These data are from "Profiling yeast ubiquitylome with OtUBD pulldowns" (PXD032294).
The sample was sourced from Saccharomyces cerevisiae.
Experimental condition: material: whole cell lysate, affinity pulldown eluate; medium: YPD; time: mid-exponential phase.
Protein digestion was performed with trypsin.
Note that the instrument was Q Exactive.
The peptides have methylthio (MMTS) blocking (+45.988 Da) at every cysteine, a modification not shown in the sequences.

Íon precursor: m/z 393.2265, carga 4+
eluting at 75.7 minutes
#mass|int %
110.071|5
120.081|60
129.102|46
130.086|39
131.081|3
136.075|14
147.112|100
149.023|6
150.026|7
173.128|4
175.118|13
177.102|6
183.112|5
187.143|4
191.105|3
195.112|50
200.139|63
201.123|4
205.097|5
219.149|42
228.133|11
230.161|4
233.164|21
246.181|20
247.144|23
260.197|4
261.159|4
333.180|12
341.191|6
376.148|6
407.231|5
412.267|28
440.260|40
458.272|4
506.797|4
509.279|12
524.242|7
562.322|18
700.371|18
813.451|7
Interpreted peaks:
ion	m/z
y1+ +K	147.112
y7+	700.371
y8+ +L	813.451
y8++	407.231
y10++ +GF	509.279
b3+ +RPS	341.191
b4+ +V	440.260
y1-H2O+	129.102
y1-NH3+	130.086
a4+	412.267
immonium H	110.071
immonium F	120.081
Matches:
1) RPSVIGFLSGHKGSK (probable)
Formula: C70H116N22O19; Calculated monoisotopic mass: 1568.8787 Da; Error: -1.2 ppm; Taxon: Saccharomyces cerevisiae; Precursor neutral mass: 1568.877 Da; Order not shown by the fragments: R1-S3, G6-F7, S9-S14